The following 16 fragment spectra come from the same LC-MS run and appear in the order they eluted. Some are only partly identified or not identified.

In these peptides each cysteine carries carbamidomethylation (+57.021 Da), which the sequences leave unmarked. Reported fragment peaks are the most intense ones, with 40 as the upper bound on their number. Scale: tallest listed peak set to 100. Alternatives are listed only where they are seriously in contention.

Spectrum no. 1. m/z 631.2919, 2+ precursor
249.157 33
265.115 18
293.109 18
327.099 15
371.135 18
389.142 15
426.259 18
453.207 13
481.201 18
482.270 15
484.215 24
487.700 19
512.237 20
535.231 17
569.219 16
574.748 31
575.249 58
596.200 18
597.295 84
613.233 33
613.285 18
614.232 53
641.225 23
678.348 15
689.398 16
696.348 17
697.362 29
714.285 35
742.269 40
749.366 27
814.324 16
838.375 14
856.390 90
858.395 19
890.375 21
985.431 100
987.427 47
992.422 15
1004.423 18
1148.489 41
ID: LYECVDHTPK
Match confidence: 99%
Close rivals: none found
Mods: only the fixed ones; Bond coverage: 6 of 9; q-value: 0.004
Annotated peaks:
249.157 33 a2
265.115 18 unknown
293.109 18 unknown
327.099 15 unknown
371.135 18 unknown
389.142 15 unknown
426.259 18 unknown
453.207 13 int VDHT
481.201 18 unknown
482.270 15 y4
484.215 24 y8-H2O^2
487.700 19 unknown
512.237 20 unknown
535.231 17 unknown
569.219 16 unknown
574.748 31 y9^2
575.249 58 unknown
596.200 18 unknown
597.295 84 y5
613.233 33 unknown
613.285 18 unknown
614.232 53 unknown
641.225 23 unknown
678.348 15 y6-H2O
689.398 16 unknown
696.348 17 y6
697.362 29 unknown
714.285 35 unknown
742.269 40 unknown
749.366 27 unknown
814.324 16 unknown
838.375 14 y7-H2O
856.390 90 y7
858.395 19 unknown
890.375 21 unknown
985.431 100 y8
987.427 47 unknown
992.422 15 unknown
1004.423 18 unknown
1148.489 41 y9

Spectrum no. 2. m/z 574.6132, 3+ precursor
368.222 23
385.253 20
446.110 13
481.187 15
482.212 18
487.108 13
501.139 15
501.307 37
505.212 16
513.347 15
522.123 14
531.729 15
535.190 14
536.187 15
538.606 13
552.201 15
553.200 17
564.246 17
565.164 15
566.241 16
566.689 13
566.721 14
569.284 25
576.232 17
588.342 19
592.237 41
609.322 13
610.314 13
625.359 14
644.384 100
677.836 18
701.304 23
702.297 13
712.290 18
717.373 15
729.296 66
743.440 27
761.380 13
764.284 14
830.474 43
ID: [Gln->pyro-Glu]-QAGQHSHYSVMKPIR
Match confidence: 90%
Close rivals: none found
Mods: cyclisation to pyroglutamate on the N-terminus; Bond coverage: 6 of 14; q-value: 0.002
Annotated peaks:
368.222 23 y3-NH3
385.253 20 y3
446.110 13 unknown
481.187 15 unknown
482.212 18 unknown
487.108 13 unknown
501.139 15 unknown
501.307 37 unknown
505.212 16 b5
513.347 15 y4
522.123 14 unknown
531.729 15 unknown
535.190 14 unknown
536.187 15 unknown
538.606 13 unknown
552.201 15 unknown
553.200 17 unknown
564.246 17 a6
565.164 15 unknown
566.241 16 unknown
566.689 13 unknown
566.721 14 unknown
569.284 25 unknown
576.232 17 unknown
588.342 19 unknown
592.237 41 b6
609.322 13 y10^2
610.314 13 unknown
625.359 14 unknown
644.384 100 y5
677.836 18 unknown
701.304 23 a7
702.297 13 unknown
712.290 18 unknown
717.373 15 unknown
729.296 66 b7
743.440 27 unknown
761.380 13 y13-H2O^2
764.284 14 unknown
830.474 43 unknown

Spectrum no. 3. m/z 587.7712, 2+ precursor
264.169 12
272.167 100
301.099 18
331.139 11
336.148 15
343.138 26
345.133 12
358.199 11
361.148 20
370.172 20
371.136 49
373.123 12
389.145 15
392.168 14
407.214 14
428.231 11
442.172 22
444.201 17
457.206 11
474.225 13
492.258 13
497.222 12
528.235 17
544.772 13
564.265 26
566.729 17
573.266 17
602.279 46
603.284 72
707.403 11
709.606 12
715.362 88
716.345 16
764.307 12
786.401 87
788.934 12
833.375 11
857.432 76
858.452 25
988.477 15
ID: EGMAALQSDPR
Match confidence: 99%
Close rivals: none found
Mods: none; Bond coverage: 7 of 10; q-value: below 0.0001
Annotated peaks:
264.169 12 unknown
272.167 100 y2
301.099 18 unknown
331.139 11 int GMAA
336.148 15 unknown
343.138 26 unknown
345.133 12 unknown
358.199 11 unknown
361.148 20 a4
370.172 20 y3-NH3
371.136 49 b4-H2O
373.123 12 unknown
389.145 15 b4
392.168 14 unknown
407.214 14 unknown
428.231 11 unknown
442.172 22 b5-H2O
444.201 17 int LQSD
457.206 11 y4-NH3
474.225 13 y4
492.258 13 unknown
497.222 12 unknown
528.235 17 unknown
544.772 13 unknown
564.265 26 unknown
566.729 17 unknown
573.266 17 b6
602.279 46 y5
603.284 72 unknown
707.403 11 unknown
709.606 12 unknown
715.362 88 y6
716.345 16 unknown
764.307 12 unknown
786.401 87 y7
788.934 12 unknown
833.375 11 unknown
857.432 76 y8
858.452 25 unknown
988.477 15 y9

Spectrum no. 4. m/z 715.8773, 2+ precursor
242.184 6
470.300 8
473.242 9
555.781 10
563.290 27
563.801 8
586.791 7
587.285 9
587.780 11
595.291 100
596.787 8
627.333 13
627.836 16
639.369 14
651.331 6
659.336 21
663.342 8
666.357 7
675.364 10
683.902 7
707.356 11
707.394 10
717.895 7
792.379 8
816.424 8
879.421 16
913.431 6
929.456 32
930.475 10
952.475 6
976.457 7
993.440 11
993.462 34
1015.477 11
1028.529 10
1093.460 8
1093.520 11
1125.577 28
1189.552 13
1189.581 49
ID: LKPVNSEEM[Oxidation]VLR
Match confidence: 99%
Close rivals: none found
Mods: oxidation on M9; Bond coverage: 6 of 11; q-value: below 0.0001
Annotated peaks:
242.184 6 b2
470.300 8 y4-CH4SO
473.242 9 unknown
555.781 10 unknown
563.290 27 b10-H2O^2
563.801 8 unknown
586.791 7 y10-NH3^2
587.285 9 unknown
587.780 11 unknown
595.291 100 y10^2
596.787 8 unknown
627.333 13 unknown
627.836 16 unknown
639.369 14 b6
651.331 6 unknown
659.336 21 y11^2
663.342 8 y5
666.357 7 unknown
675.364 10 unknown
683.902 7 unknown
707.356 11 parent-NH3^2
707.394 10 unknown
717.895 7 unknown
792.379 8 y6
816.424 8 unknown
879.421 16 y7
913.431 6 unknown
929.456 32 y8-CH4SO
930.475 10 unknown
952.475 6 unknown
976.457 7 unknown
993.440 11 unknown
993.462 34 y8
1015.477 11 unknown
1028.529 10 y9-CH4SO
1093.460 8 unknown
1093.520 11 unknown
1125.577 28 b10-H2O
1189.552 13 unknown
1189.581 49 y10

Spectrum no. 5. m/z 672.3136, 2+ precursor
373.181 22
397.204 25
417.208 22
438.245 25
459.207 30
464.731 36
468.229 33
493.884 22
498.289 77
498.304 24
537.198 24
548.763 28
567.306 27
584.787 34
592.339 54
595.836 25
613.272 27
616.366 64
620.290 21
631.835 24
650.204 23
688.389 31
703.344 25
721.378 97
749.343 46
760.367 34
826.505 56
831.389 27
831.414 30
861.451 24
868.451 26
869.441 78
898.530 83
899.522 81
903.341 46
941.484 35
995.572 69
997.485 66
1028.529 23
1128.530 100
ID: SQMEFEAQVFK
Match confidence: 99%
Close rivals: none found
Mods: none; Bond coverage: 5 of 10; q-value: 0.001
Annotated peaks:
373.181 22 unknown
397.204 25 unknown
417.208 22 unknown
438.245 25 unknown
459.207 30 unknown
464.731 36 unknown
468.229 33 unknown
493.884 22 unknown
498.289 77 unknown
498.304 24 unknown
537.198 24 int MEFE
548.763 28 unknown
567.306 27 unknown
584.787 34 unknown
592.339 54 y5
595.836 25 unknown
613.272 27 unknown
616.366 64 unknown
620.290 21 y10-NH3^2
631.835 24 unknown
650.204 23 unknown
688.389 31 unknown
703.344 25 unknown
721.378 97 y6
749.343 46 unknown
760.367 34 unknown
826.505 56 unknown
831.389 27 unknown
831.414 30 unknown
861.451 24 unknown
868.451 26 y7
869.441 78 unknown
898.530 83 unknown
899.522 81 unknown
903.341 46 unknown
941.484 35 unknown
995.572 69 unknown
997.485 66 y8
1028.529 23 unknown
1128.530 100 y9

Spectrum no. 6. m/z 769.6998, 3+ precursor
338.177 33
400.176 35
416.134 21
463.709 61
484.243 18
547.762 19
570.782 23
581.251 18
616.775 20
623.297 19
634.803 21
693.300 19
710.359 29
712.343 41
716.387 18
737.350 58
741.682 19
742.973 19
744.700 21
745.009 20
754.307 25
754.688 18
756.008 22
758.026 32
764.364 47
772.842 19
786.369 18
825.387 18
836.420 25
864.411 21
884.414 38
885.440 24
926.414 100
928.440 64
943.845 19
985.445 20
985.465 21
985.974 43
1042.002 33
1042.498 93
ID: SHLNEGVFPWTLPHCQQTR
Match confidence: 90%
Close rivals: none found
Mods: only the fixed ones; Bond coverage: 9 of 18; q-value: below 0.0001
Annotated peaks:
338.177 33 b3
400.176 35 int NEGV
416.134 21 unknown
463.709 61 y7^2
484.243 18 unknown
547.762 19 unknown
570.782 23 y9^2
581.251 18 b5
616.775 20 unknown
623.297 19 unknown
634.803 21 b11^2
693.300 19 unknown
710.359 29 unknown
712.343 41 y11^2
716.387 18 unknown
737.350 58 b7
741.682 19 unknown
742.973 19 unknown
744.700 21 unknown
745.009 20 unknown
754.307 25 unknown
754.688 18 unknown
756.008 22 unknown
758.026 32 unknown
764.364 47 unknown
772.842 19 unknown
786.369 18 unknown
825.387 18 unknown
836.420 25 unknown
864.411 21 unknown
884.414 38 b8
885.440 24 unknown
926.414 100 y7
928.440 64 y15^2
943.845 19 unknown
985.445 20 unknown
985.465 21 y16^2
985.974 43 y16^2+i
1042.002 33 y17^2
1042.498 93 unknown

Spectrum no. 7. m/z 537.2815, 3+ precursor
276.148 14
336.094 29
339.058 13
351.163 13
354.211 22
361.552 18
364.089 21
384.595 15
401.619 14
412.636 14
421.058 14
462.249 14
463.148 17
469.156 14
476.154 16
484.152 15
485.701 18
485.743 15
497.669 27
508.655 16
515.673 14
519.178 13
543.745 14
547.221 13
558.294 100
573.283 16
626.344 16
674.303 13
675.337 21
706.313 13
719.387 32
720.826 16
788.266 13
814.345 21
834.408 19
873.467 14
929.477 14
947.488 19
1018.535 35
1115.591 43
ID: IFSFPAIDKETVDK
Match confidence: 90%
Close rivals: none found
Mods: none; Bond coverage: 7 of 13; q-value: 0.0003
Annotated peaks:
276.148 14 unknown
336.094 29 unknown
339.058 13 unknown
351.163 13 unknown
354.211 22 unknown
361.552 18 unknown
364.089 21 unknown
384.595 15 unknown
401.619 14 unknown
412.636 14 unknown
421.058 14 unknown
462.249 14 y4
463.148 17 unknown
469.156 14 unknown
476.154 16 unknown
484.152 15 unknown
485.701 18 unknown
485.743 15 unknown
497.669 27 unknown
508.655 16 unknown
515.673 14 unknown
519.178 13 unknown
543.745 14 unknown
547.221 13 unknown
558.294 100 y10^2
573.283 16 y5-H2O
626.344 16 unknown
674.303 13 unknown
675.337 21 y12^2
706.313 13 unknown
719.387 32 y6
720.826 16 unknown
788.266 13 unknown
814.345 21 unknown
834.408 19 y7
873.467 14 unknown
929.477 14 y8-H2O
947.488 19 y8
1018.535 35 y9
1115.591 43 y10

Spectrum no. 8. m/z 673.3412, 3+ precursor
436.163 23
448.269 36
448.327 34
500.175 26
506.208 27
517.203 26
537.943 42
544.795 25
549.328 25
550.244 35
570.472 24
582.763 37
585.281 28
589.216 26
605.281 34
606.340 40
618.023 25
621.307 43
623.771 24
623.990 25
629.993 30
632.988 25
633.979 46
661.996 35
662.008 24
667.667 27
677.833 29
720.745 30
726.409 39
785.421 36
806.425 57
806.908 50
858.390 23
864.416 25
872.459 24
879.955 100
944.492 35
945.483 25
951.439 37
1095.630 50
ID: MQFCQLDPSRPPLTISK
Match confidence: 90%
Close rivals: none found
Mods: only the fixed ones; Bond coverage: 5 of 16; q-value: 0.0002
Annotated peaks:
436.163 23 int QFC
448.269 36 y4
448.327 34 unknown
500.175 26 unknown
506.208 27 unknown
517.203 26 int CQLD
537.943 42 unknown
544.795 25 unknown
549.328 25 unknown
550.244 35 unknown
570.472 24 unknown
582.763 37 unknown
585.281 28 unknown
589.216 26 unknown
605.281 34 unknown
606.340 40 unknown
618.023 25 unknown
621.307 43 unknown
623.771 24 b10-NH3^2
623.990 25 unknown
629.993 30 unknown
632.988 25 unknown
633.979 46 unknown
661.996 35 unknown
662.008 24 unknown
667.667 27 parent-NH3^3
677.833 29 unknown
720.745 30 unknown
726.409 39 y13^2
785.421 36 unknown
806.425 57 y14^2
806.908 50 unknown
858.390 23 unknown
864.416 25 unknown
872.459 24 unknown
879.955 100 y15^2
944.492 35 unknown
945.483 25 unknown
951.439 37 unknown
1095.630 50 y10

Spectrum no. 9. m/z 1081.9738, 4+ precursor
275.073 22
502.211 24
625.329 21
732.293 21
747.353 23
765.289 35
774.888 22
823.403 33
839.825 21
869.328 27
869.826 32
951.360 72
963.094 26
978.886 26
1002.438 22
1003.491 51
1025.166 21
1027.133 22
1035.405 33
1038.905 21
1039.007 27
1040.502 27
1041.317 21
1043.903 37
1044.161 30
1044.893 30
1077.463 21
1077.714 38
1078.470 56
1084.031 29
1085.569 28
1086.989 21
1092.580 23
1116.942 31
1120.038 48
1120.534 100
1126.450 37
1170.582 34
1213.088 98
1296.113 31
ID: VGDTEGEYHTASSENCYSVYADQVNIDYLM[Oxidation]NRPQNLR
Match confidence: 60%
Close rivals: none found
Annotated peaks:
275.073 22 unknown
502.211 24 b5
625.329 21 unknown
732.293 21 b14^2
747.353 23 unknown
765.289 35 unknown
774.888 22 y12^2
823.403 33 y13-NH3^2
839.825 21 unknown
869.328 27 b16^2
869.826 32 b16^2+i
951.360 72 unknown
963.094 26 unknown
978.886 26 unknown
1002.438 22 unknown
1003.491 51 unknown
1025.166 21 unknown
1027.133 22 unknown
1035.405 33 unknown
1038.905 21 unknown
1039.007 27 unknown
1040.502 27 unknown
1041.317 21 unknown
1043.903 37 b19^2
1044.161 30 unknown
1044.893 30 unknown
1077.463 21 parent-H2O^4
1077.714 38 parent-NH3^4
1078.470 56 unknown
1084.031 29 unknown
1085.569 28 unknown
1086.989 21 unknown
1092.580 23 unknown
1116.942 31 unknown
1120.038 48 y18^2
1120.534 100 y18^2+i
1126.450 37 unknown
1170.582 34 unknown
1213.088 98 y20^2
1296.113 31 unknown

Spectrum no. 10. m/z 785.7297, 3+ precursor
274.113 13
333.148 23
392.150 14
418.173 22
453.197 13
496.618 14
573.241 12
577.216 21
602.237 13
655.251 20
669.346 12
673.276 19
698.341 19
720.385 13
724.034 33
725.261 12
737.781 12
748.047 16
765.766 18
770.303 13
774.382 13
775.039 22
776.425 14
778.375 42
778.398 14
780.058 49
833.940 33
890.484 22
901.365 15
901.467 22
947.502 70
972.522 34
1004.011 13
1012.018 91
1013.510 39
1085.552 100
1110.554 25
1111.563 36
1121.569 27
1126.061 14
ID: NAFEDLNISLKPEEHQMLVK
Match confidence: 90%
Close rivals: none found
Mods: none; Bond coverage: 7 of 19; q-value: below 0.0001
Annotated peaks:
274.113 13 unknown
333.148 23 b3
392.150 14 unknown
418.173 22 unknown
453.197 13 unknown
496.618 14 unknown
573.241 12 unknown
577.216 21 b5
602.237 13 unknown
655.251 20 unknown
669.346 12 unknown
673.276 19 b6-NH3
698.341 19 unknown
720.385 13 unknown
724.034 33 y18^3
725.261 12 unknown
737.781 12 unknown
748.047 16 unknown
765.766 18 unknown
770.303 13 unknown
774.382 13 unknown
775.039 22 unknown
776.425 14 y13^2
778.375 42 unknown
778.398 14 unknown
780.058 49 parent-NH3^3
833.940 33 unknown
890.484 22 unknown
901.365 15 unknown
901.467 22 unknown
947.502 70 y16^2
972.522 34 unknown
1004.011 13 unknown
1012.018 91 y17^2
1013.510 39 y8
1085.552 100 y18^2
1110.554 25 y9
1111.563 36 unknown
1121.569 27 unknown
1126.061 14 unknown

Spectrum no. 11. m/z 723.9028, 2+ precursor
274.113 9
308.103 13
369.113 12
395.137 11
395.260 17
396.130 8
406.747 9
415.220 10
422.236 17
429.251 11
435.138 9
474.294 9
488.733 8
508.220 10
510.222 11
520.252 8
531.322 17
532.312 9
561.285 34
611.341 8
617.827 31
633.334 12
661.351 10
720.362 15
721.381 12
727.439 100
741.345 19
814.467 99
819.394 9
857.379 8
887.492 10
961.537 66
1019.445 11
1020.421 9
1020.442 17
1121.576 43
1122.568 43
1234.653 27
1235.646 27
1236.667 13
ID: VILCFSPVGSVLR
Match confidence: 99%
Close rivals: none found
Mods: only the fixed ones; Bond coverage: 7 of 12; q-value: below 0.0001
Annotated peaks:
274.113 9 unknown
308.103 13 int CF
369.113 12 unknown
395.137 11 int CFS
395.260 17 unknown
396.130 8 unknown
406.747 9 unknown
415.220 10 unknown
422.236 17 unknown
429.251 11 unknown
435.138 9 unknown
474.294 9 y4
488.733 8 unknown
508.220 10 int LCFS
510.222 11 unknown
520.252 8 unknown
531.322 17 y5
532.312 9 unknown
561.285 34 y10^2
611.341 8 unknown
617.827 31 y11^2
633.334 12 b5
661.351 10 unknown
720.362 15 b6
721.381 12 unknown
727.439 100 y7
741.345 19 unknown
814.467 99 y8
819.394 9 unknown
857.379 8 unknown
887.492 10 unknown
961.537 66 y9
1019.445 11 unknown
1020.421 9 unknown
1020.442 17 unknown
1121.576 43 y10
1122.568 43 unknown
1234.653 27 y11
1235.646 27 y11+i
1236.667 13 unknown

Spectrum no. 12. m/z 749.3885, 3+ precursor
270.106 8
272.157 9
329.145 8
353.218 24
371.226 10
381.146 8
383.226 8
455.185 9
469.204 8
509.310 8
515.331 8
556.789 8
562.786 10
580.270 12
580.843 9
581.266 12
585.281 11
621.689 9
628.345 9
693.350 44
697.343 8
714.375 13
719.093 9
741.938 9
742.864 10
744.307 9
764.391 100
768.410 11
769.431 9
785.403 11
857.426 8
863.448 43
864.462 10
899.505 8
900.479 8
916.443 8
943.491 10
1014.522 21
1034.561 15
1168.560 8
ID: ALSVVSNNIEGEGLVALSQSMK
Match confidence: 90%
Close rivals: none found
Mods: none; Bond coverage: 7 of 21; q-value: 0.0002
Annotated peaks:
270.106 8 unknown
272.157 9 b3
329.145 8 unknown
353.218 24 b4-H2O
371.226 10 b4
381.146 8 unknown
383.226 8 unknown
455.185 9 unknown
469.204 8 unknown
509.310 8 unknown
515.331 8 unknown
556.789 8 unknown
562.786 10 unknown
580.270 12 y5
580.843 9 unknown
581.266 12 unknown
585.281 11 unknown
621.689 9 unknown
628.345 9 unknown
693.350 44 y6
697.343 8 unknown
714.375 13 unknown
719.093 9 unknown
741.938 9 unknown
742.864 10 unknown
744.307 9 unknown
764.391 100 y7
768.410 11 unknown
769.431 9 unknown
785.403 11 b8
857.426 8 unknown
863.448 43 y8
864.462 10 unknown
899.505 8 unknown
900.479 8 unknown
916.443 8 unknown
943.491 10 unknown
1014.522 21 unknown
1034.561 15 unknown
1168.560 8 unknown

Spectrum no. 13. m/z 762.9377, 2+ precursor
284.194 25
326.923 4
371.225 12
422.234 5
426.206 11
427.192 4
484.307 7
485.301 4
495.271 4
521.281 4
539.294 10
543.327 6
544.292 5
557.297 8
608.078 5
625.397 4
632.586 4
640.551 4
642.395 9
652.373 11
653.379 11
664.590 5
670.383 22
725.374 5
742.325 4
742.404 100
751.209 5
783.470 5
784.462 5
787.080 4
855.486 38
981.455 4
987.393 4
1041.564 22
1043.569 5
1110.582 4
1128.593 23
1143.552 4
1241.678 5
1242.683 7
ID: GLIISWIPVQAAEK
Match confidence: 90%
Close rivals: none found
Mods: none; Bond coverage: 5 of 13; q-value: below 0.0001
Annotated peaks:
284.194 25 b3
326.923 4 unknown
371.225 12 unknown
422.234 5 unknown
426.206 11 unknown
427.192 4 unknown
484.307 7 b5
485.301 4 unknown
495.271 4 unknown
521.281 4 y9^2
539.294 10 unknown
543.327 6 unknown
544.292 5 unknown
557.297 8 unknown
608.078 5 unknown
625.397 4 unknown
632.586 4 unknown
640.551 4 unknown
642.395 9 a6
652.373 11 b6-H2O
653.379 11 unknown
664.590 5 unknown
670.383 22 b6
725.374 5 y7-NH3
742.325 4 unknown
742.404 100 y7
751.209 5 unknown
783.470 5 b7
784.462 5 unknown
787.080 4 unknown
855.486 38 y8
981.455 4 unknown
987.393 4 unknown
1041.564 22 y9
1043.569 5 unknown
1110.582 4 y10-H2O
1128.593 23 y10
1143.552 4 unknown
1241.678 5 y11
1242.683 7 y11+i

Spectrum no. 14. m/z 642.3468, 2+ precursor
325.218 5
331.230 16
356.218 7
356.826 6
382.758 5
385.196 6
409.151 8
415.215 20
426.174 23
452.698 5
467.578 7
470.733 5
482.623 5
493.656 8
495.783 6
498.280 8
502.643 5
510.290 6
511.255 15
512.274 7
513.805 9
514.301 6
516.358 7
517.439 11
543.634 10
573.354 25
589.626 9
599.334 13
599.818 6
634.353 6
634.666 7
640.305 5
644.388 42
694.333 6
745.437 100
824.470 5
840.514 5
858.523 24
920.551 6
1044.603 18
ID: [Gln->pyro-Glu]-QQWITALELAK
Match confidence: 99%
Close rivals: none found
Mods: cyclisation to pyroglutamate on the N-terminus; Bond coverage: 6 of 10; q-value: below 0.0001
Annotated peaks:
325.218 5 unknown
331.230 16 y3
356.218 7 unknown
356.826 6 unknown
382.758 5 unknown
385.196 6 unknown
409.151 8 b3-NH3
415.215 20 int TALE
426.174 23 b3
452.698 5 unknown
467.578 7 unknown
470.733 5 unknown
482.623 5 unknown
493.656 8 unknown
495.783 6 unknown
498.280 8 unknown
502.643 5 unknown
510.290 6 unknown
511.255 15 unknown
512.274 7 unknown
513.805 9 y9-H2O^2
514.301 6 unknown
516.358 7 unknown
517.439 11 unknown
543.634 10 unknown
573.354 25 y5
589.626 9 unknown
599.334 13 unknown
599.818 6 unknown
634.353 6 unknown
634.666 7 unknown
640.305 5 b5
644.388 42 y6
694.333 6 unknown
745.437 100 y7
824.470 5 unknown
840.514 5 y8-H2O
858.523 24 y8
920.551 6 unknown
1044.603 18 y9

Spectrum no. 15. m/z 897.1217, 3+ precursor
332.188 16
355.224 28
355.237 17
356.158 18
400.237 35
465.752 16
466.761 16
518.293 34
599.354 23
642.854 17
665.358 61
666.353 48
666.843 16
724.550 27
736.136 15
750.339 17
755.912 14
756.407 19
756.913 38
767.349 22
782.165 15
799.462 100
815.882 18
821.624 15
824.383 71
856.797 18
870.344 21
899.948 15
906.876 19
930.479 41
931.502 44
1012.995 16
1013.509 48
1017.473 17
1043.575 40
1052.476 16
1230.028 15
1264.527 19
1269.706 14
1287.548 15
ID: LQLFYPECQPEQILMPINSQLK
Match confidence: 90%
Close rivals: none found
Mods: only the fixed ones; Bond coverage: 8 of 21; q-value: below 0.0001
Annotated peaks:
332.188 16 unknown
355.224 28 unknown
355.237 17 b3
356.158 18 unknown
400.237 35 y7^2
465.752 16 y8^2
466.761 16 unknown
518.293 34 unknown
599.354 23 unknown
642.854 17 y11^2
665.358 61 b5
666.353 48 unknown
666.843 16 unknown
724.550 27 unknown
736.136 15 unknown
750.339 17 unknown
755.912 14 y13^2
756.407 19 y13^2+i
756.913 38 unknown
767.349 22 unknown
782.165 15 unknown
799.462 100 y7
815.882 18 unknown
821.624 15 unknown
824.383 71 unknown
856.797 18 unknown
870.344 21 unknown
899.948 15 y15^2
906.876 19 unknown
930.479 41 y8
931.502 44 unknown
1012.995 16 y17^2
1013.509 48 unknown
1017.473 17 unknown
1043.575 40 y9
1052.476 16 unknown
1230.028 15 unknown
1264.527 19 unknown
1269.706 14 unknown
1287.548 15 unknown

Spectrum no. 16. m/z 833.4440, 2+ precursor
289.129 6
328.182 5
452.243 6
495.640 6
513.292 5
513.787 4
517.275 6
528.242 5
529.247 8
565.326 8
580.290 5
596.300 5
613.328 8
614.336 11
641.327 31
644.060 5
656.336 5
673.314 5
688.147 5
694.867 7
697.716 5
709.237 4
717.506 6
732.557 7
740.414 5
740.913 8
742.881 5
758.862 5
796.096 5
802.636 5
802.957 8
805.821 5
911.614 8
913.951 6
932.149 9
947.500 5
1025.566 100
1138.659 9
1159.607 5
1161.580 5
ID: GEPLMLPPPLELGFR
Match confidence: 60%
Close rivals: none found
Annotated peaks:
289.129 6 unknown
328.182 5 unknown
452.243 6 unknown
495.640 6 unknown
513.292 5 y9^2
513.787 4 unknown
517.275 6 unknown
528.242 5 b5
529.247 8 unknown
565.326 8 unknown
580.290 5 unknown
596.300 5 unknown
613.328 8 a6
614.336 11 unknown
641.327 31 b6
644.060 5 unknown
656.336 5 unknown
673.314 5 unknown
688.147 5 unknown
694.867 7 unknown
697.716 5 unknown
709.237 4 unknown
717.506 6 unknown
732.557 7 unknown
740.414 5 y13^2
740.913 8 y13^2+i
742.881 5 unknown
758.862 5 unknown
796.096 5 unknown
802.636 5 unknown
802.957 8 unknown
805.821 5 unknown
911.614 8 unknown
913.951 6 unknown
932.149 9 unknown
947.500 5 unknown
1025.566 100 y9
1138.659 9 y10
1159.607 5 unknown
1161.580 5 unknown

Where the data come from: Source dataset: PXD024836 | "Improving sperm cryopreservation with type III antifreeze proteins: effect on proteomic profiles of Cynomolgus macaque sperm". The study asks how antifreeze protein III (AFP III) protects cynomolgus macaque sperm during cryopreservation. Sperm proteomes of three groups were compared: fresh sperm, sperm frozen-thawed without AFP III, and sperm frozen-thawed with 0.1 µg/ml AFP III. The sample: organism: Macaca fascicularis; material: sperm. Proteolytic enzyme: trypsin. Run on timsTOF Pro.